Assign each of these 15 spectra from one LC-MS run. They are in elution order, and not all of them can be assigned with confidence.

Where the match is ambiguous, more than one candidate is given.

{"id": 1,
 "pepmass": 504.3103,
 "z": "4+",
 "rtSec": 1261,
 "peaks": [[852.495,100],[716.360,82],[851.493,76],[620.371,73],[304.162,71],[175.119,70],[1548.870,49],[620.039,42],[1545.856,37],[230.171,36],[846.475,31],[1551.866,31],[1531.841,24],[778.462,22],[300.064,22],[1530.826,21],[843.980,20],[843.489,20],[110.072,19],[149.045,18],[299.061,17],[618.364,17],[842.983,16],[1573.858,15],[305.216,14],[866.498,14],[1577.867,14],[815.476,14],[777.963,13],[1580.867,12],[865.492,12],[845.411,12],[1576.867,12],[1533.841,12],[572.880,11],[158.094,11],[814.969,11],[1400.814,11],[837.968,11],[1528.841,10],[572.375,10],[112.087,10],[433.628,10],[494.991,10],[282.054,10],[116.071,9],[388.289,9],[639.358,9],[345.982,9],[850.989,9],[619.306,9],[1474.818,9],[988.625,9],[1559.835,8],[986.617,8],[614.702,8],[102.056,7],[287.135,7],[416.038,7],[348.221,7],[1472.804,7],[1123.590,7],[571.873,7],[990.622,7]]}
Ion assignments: imm(E) (102.056); imm(R-NH3) (112.087); y1-NH3+ (158.094); y1+ (175.119); y2-NH3+ (287.135); y2+ (304.162); whole tag (305.216); b3+++ (433.628); b5+++ (494.991); y5+ (619.306); y8++ (639.358); y6+ (716.360); y7+ (845.411)
Suggested sequence: (tmtpro)-K(tmtpro)K(tmtpro)EPSVEER
Probability: 0.99

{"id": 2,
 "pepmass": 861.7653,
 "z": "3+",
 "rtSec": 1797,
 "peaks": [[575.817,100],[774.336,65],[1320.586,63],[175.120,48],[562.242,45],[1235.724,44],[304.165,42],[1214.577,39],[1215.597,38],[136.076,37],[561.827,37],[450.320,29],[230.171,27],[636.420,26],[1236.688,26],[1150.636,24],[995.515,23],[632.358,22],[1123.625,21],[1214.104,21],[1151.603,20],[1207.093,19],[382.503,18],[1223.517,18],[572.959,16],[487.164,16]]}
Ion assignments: imm(Y) (136.076); y1+ (175.120); y2+ (304.165); y4+ (562.242); b7++ (575.817); b8++ (632.358); y6+ (774.336); b7+ (1150.636); y10+ (1223.517); y11+ (1320.586)
Suggested sequence: (tmtpro)-ARPETYQIPASYQPDEEER
Probability: 0.90

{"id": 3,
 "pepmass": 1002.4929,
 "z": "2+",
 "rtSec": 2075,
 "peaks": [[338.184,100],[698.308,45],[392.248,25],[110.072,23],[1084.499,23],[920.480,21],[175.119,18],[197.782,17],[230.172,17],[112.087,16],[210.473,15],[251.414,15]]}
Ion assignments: imm(H) (110.072); imm(R-NH3) (112.087); y1+ (175.119); y2+ (338.184); b1+ (392.248); y6+ (698.308); b5+ (920.480); y10+ (1084.499)
Suggested sequence: (tmtpro)-SLYHDITGDTSGDYR
Probability: 0.90

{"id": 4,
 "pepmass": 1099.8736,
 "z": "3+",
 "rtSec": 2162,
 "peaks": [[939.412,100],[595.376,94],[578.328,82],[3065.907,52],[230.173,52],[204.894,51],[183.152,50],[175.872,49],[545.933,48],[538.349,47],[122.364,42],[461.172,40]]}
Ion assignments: y2+ (538.349); b5++ (578.328); y3+ (595.376)
Suggested sequence: (tmtpro)-DK(tmtpro)STDC(cam)C(cam)GDNDPIDVC(cam)EIGSK(tmtpro)
Probability: 0.60

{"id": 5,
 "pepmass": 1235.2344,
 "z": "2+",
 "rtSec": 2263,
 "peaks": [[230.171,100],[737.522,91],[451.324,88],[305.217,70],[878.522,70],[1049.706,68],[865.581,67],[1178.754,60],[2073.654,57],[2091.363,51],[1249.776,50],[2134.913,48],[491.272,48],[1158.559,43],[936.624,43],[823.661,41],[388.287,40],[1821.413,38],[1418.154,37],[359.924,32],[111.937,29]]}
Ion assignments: whole tag (305.217); y1+ (451.324); b1+ (737.522); b3+ (865.581); y5+ (878.522); b4+ (936.624); b5+ (1049.706); b6+ (1178.754); b7+ (1249.776)
Suggested sequence: (tmtpro)-K(tmtpro)GAAIEALNDGELQK(tmtpro)
Probability: 0.99

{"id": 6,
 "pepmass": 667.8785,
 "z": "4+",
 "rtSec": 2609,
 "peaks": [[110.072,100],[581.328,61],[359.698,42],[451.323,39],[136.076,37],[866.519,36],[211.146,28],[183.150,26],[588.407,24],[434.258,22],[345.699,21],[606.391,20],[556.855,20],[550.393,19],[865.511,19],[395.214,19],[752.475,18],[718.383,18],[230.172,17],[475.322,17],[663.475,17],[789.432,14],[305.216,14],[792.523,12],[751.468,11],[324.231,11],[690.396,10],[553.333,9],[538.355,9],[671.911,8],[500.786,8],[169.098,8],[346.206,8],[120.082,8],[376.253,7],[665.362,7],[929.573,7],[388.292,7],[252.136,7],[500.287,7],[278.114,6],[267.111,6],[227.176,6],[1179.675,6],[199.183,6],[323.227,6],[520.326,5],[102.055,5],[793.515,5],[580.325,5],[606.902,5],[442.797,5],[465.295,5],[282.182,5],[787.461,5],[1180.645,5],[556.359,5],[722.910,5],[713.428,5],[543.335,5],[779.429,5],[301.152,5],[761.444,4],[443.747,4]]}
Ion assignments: imm(E) (102.055); imm(H) (110.072); imm(F) (120.082); internal AP (169.098); internal PL-CO (183.150); internal LI-CO (199.183); internal PL (211.146); internal LI (227.176); internal HE (267.111); internal APL (282.182); whole tag (305.216); internal PLI (324.231); b3++ (359.698); b4++ (395.214); b1+ (434.258); b5++ (443.747); y1+ (451.323); y5++ (465.295); b6++ (500.287); b6++ isotope (500.786); y7++ (543.335); y2+ (550.393); a2+ (553.333); b2+ (581.328); y3+ (663.475); a3+ (690.396); b3+ (718.383); b4+ (789.432); y4+ (792.523); y5+ (929.573)
Suggested sequence: (tmtpro)-EFHAPLIIDENGVHELVK(tmtpro)
Probability: 0.90

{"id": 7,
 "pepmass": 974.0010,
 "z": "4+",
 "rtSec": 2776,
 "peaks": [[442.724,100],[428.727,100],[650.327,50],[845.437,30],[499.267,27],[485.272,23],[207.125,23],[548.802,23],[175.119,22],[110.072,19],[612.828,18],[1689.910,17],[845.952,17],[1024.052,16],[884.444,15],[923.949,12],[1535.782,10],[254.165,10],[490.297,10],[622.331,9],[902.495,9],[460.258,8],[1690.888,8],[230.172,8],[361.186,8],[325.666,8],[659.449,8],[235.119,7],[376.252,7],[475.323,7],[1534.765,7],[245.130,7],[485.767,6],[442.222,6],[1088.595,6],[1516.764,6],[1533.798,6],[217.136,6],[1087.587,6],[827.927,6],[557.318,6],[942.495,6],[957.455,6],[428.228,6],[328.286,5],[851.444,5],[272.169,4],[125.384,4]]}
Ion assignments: imm(H) (110.072); y1+ (175.119); internal PH-CO (207.125); internal PF-CO (217.136); internal PH (235.119); internal PF (245.130); y3+ (361.186); b1+ (376.252); b5++ (442.724); y4+ (460.258); b2+ (490.297); b6++ (499.267); b7++ (548.802); b8++ (612.828); a3+ (622.331); b3+ (650.327); y11++ (845.437); b5+ (884.444); b14++ (923.949); y14++ (1024.052); y11+ (1689.910)
Suggested sequence: (tmtpro)-ANC(cam)PHIVQFGSTDDPFLPWK(tmtpro)EQQEVADR
Probability: 0.90

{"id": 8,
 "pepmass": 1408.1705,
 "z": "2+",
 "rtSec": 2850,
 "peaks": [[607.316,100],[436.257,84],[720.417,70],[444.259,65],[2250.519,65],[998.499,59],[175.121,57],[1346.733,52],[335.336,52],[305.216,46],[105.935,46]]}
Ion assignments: y1+ (175.121); whole tag (305.216); b1+ (436.257); y4+ (444.259); b3+ (607.316); b4+ (720.417); b6+ (998.499)
Suggested sequence: (tmtpro)-MGNLYDIDEDQMLQETGNPATR
Probability: 0.90

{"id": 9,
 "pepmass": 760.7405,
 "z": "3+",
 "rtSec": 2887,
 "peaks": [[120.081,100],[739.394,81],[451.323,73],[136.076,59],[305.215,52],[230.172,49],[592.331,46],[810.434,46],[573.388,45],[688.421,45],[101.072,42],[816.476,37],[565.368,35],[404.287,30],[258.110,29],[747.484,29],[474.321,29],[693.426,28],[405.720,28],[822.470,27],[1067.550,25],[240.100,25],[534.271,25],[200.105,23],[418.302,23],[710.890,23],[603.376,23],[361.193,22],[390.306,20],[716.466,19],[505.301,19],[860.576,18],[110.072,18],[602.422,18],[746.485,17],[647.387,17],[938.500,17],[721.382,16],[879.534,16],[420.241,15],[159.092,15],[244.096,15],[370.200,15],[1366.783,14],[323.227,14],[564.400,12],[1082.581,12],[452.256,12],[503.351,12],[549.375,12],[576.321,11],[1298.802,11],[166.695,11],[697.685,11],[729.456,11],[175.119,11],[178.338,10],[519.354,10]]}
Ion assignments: imm(Q) (101.072); imm(F) (120.081); whole tag (305.215); y1+ (451.323); b2+ (505.301); y2+ (565.368); b3+ (592.331); y3+ (693.426); b4-H2O+ (721.382); b4+ (739.394); b5+ (810.434); y4+ (822.470); b6+ (938.500); b7+ (1067.550)
Suggested sequence: (tmtpro)-AESFAQEMFIEQNK(tmtpro)
Probability: 0.90

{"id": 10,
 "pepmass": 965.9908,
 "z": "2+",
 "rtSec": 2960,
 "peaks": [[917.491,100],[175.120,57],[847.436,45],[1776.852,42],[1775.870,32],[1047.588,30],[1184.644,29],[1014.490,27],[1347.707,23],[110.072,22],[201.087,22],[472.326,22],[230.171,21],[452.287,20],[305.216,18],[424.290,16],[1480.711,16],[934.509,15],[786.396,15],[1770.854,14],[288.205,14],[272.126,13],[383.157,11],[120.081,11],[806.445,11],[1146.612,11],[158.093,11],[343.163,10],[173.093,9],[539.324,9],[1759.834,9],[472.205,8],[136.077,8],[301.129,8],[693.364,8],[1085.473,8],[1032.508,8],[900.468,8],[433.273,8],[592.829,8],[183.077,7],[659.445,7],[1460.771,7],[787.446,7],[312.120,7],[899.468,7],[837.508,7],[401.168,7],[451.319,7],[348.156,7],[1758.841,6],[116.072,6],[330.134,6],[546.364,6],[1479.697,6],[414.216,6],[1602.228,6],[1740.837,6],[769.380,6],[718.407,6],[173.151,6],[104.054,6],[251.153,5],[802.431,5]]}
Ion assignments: imm(M) (104.054); imm(F) (120.081); y1-NH3+ (158.093); y1+ (175.120); whole tag (305.216); a1+ (424.290); b1+ (452.287); y4+ (472.326); b2+ (539.324); b5+ (899.468); y8-NH3+ (900.468); y8+ (917.491); b6+ (1014.490); y9+ (1032.508); y13+ (1479.697)
Suggested sequence: (tmtpro)-FSSC(cam)IDMGQELLAR
Probability: 0.90

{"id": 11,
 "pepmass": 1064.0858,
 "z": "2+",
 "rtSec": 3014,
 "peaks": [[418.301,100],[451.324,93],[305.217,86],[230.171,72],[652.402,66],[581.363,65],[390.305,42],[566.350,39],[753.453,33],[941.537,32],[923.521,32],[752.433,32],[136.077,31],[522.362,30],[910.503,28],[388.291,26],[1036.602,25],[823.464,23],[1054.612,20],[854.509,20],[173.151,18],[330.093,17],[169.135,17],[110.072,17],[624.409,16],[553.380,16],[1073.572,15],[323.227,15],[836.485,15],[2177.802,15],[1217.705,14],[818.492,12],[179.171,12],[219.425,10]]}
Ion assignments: imm(Y) (136.077); whole tag (305.217); a1+ (390.305); b1+ (418.301); y1+ (451.324); a2+ (553.380); y2+ (566.350); b2+ (581.363); a3+ (624.409); b3+ (652.402); y3+ (752.433); b4+ (753.453); y4+ (823.464); b5-H2O+ (836.485); b5+ (854.509); y5+ (910.503); b6-H2O+ (923.521); b6+ (941.537); b7-H2O+ (1036.602); b7+ (1054.612); y6+ (1073.572); b8+ (1217.705)
Suggested sequence: (tmtpro)-LYATTSLYSAWDK(tmtpro)
Probability: 0.99

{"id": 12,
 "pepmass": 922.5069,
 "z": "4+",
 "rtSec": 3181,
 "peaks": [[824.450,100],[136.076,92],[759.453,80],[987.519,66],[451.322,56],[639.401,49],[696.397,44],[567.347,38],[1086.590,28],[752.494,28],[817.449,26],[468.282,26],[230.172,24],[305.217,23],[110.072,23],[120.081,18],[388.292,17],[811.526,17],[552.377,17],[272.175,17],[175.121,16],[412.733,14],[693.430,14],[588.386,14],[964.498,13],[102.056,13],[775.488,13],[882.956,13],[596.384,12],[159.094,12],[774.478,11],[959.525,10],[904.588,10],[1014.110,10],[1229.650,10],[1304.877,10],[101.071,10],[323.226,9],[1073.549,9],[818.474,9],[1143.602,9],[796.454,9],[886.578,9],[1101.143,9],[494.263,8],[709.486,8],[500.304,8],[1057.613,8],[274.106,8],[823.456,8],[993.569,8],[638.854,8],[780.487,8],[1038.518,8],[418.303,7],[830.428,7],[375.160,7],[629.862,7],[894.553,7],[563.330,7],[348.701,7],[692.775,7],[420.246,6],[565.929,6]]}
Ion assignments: imm(Q) (101.071); imm(E) (102.056); imm(F) (120.081); imm(Y) (136.076); y1+ (175.121); internal GSE (274.106); whole tag (305.217); b1+ (468.282); y4+ (563.330); b2+ (567.347); y7++ (596.384); b3+ (696.397); y6+ (759.453); y10-NH3++ (774.478); a4+ (796.454); y11++ (811.526); b4+ (824.450); a5+ (959.525); b5+ (987.519); b6+ (1086.590); b7+ (1143.602)
Suggested sequence: (tmtpro)-YVEQYVGSEGASSSSTEGFLLK(tmtpro)PVFLQR
Probability: 0.90

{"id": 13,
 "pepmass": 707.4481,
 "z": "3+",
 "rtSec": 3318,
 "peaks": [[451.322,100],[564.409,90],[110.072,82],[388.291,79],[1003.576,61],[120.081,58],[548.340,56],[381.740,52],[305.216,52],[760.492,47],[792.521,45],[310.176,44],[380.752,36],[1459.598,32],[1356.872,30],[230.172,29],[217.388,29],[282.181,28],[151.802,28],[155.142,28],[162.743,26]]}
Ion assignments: whole tag (305.216); b3-H2O+ (310.176); b4++ (380.752); y1+ (451.322); internal K(tmtpro)D (548.340); y2+ (564.409); b4+ (760.492); y4+ (792.521); b6+ (1003.576)
Suggested sequence: (ac)-ATLK(tmtpro)DQLIVDLLK(tmtpro)
Probability: 0.90

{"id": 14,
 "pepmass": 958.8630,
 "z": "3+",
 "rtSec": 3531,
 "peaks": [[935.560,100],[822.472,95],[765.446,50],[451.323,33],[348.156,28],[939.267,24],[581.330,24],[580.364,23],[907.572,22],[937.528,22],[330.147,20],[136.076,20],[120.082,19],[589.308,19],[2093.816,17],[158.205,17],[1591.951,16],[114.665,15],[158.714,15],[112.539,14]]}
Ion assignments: imm(F) (120.082); imm(Y) (136.076); internal PYS-H2O (330.147); internal PYS (348.156); y1+ (451.323); y2+ (580.364); b2+ (581.330); b4+ (765.446); b5+ (822.472); b6+ (935.560); y6+ (937.528)
Suggested sequence: (tmtpro)-FEIAGIPYSLQIWDTAGQEK(tmtpro)
Probability: 0.90

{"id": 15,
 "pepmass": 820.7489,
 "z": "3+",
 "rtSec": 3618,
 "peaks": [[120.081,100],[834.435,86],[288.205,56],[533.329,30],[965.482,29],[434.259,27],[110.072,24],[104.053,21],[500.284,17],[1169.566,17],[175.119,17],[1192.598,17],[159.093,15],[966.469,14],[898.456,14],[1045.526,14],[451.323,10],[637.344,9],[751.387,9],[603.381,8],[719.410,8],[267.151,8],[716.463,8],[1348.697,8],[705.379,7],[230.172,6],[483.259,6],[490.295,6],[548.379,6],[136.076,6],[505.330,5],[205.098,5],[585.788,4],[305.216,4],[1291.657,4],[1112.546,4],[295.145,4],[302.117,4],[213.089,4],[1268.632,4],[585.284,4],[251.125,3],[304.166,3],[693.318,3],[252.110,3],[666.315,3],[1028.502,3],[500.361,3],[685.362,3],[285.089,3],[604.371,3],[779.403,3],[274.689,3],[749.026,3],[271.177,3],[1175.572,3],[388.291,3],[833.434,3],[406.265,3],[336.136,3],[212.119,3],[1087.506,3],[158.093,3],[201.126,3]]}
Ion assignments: imm(M) (104.053); imm(H) (110.072); imm(F) (120.081); y1-NH3+ (158.093); imm(W) (159.093); y1+ (175.119); internal FG (205.098); internal PD (213.089); internal NH (252.110); internal FF-CO (267.151); y2-NH3+ (271.177); y2+ (288.205); internal FF (295.145); internal WD (302.117); internal FGV (304.166); whole tag (305.216); a1+ (406.265); b1+ (434.259); y4-NH3+ (483.259); y4+ (500.284); a2+ (505.330); b2+ (533.329); y5+ (637.344); b3+ (719.410); y6+ (751.387); b4+ (834.435); y7+ (898.456); b5+ (965.482); y8-NH3+ (1028.502); y8+ (1045.526); b6+ (1112.546); b7+ (1169.566); y9-NH3+ (1175.572); y9+ (1192.598); b8+ (1268.632); y10+ (1291.657); y11+ (1348.697)
Suggested sequence: (tmtpro)-EVWDMFGVFFFNHPDLR
Probability: 0.99

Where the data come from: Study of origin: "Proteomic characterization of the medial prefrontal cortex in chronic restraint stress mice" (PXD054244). The specimen is from Mus musculus. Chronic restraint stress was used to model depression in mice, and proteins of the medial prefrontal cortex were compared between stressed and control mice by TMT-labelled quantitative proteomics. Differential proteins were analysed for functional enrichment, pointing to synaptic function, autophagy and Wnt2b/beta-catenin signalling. The sample: material: medial prefrontal cortex. Cleavage enzyme: trypsin. The instrument in this experiment was Orbitrap Fusion Lumos.